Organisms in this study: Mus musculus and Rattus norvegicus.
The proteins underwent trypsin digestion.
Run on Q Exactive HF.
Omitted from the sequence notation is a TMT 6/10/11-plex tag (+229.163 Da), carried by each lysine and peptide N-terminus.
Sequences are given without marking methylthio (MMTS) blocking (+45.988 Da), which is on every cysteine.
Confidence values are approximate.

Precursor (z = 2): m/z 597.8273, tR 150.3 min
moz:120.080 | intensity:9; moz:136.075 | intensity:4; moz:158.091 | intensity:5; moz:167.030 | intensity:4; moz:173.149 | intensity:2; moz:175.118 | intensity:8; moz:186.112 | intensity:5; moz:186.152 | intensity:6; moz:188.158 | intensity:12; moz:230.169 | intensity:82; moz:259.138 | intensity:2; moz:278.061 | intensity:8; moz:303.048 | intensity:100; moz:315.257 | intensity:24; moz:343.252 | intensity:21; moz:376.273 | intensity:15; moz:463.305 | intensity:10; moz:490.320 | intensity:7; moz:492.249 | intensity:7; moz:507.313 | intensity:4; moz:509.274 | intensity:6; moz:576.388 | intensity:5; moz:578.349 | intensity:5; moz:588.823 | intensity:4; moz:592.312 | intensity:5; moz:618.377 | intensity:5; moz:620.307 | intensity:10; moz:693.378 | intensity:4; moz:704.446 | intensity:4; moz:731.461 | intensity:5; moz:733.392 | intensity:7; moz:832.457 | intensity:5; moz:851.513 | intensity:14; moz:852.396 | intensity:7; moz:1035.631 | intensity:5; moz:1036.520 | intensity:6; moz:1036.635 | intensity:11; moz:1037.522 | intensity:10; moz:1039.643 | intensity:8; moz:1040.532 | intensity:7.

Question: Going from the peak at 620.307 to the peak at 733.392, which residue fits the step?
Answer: Observed difference: 113.085. Matching residue: leucine or isoleucine (L/I). Residue mass: 113.084.

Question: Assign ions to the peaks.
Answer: [(158.091, "y1-NH3"), (175.118, "y1"), (230.169, "whole tag"), (259.138, "y2-NH3"), (315.257, "a1"), (343.252, "b1"), (492.249, "b2"), (588.823, "parent-H2O²⁺"), (592.312, "a3"), (620.307, "b3"), (733.392, "b4"), (832.457, "b5"), (852.396, "y7")]

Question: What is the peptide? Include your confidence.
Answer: ICQIVSTR
Estimated confidence: secure, 99%
Alternative assignments: none close

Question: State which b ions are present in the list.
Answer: b1, b2, b3, b4 and b5.